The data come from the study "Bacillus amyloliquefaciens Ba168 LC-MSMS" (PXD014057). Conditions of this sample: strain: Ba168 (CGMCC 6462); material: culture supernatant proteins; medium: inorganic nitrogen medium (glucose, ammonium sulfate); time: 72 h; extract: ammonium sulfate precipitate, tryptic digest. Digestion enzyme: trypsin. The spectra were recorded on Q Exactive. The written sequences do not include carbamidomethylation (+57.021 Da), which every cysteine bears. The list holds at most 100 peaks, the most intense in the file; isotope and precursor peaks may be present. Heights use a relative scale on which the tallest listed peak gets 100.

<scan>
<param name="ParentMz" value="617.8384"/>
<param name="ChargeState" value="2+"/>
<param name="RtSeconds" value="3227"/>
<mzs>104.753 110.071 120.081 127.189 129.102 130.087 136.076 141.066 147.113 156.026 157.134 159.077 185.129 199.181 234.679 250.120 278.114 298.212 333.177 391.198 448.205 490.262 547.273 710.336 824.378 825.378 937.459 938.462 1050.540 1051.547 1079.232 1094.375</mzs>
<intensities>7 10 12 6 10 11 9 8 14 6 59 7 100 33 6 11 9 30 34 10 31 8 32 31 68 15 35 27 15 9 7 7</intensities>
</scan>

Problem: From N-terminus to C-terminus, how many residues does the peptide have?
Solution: 11 residues in total.

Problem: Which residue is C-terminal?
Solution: Lysine, K.

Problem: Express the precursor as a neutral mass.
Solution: The m/z less the proton mass (1.00728), all multiplied by 2, is 1233.662 Da.

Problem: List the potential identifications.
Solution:
1) IALINYVDGEK | 99%

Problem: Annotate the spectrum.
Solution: 129.102: y1-H2O, 130.087: y1-NH3, 136.076: imm(Y), 147.113: y1, 157.134: a2, 185.129: b2, 250.120: int NY-CO, 278.114: int NY, 298.212: b3, 333.177: y3, 391.198: int INY, 448.205: y4, 547.273: y5, 710.336: y6, 824.378: y7, 825.378: y7 M+1, 937.459: y8, 938.462: y8 M+1, 1050.540: y9, 1051.547: y9 M+1

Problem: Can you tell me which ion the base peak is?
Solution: The ion b2 accounts for m/z 185.129: the first 2 residues (IA), charge 1+.

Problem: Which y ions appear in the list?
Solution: y1, y3, y4, y5, y6, y7, y8 and y9.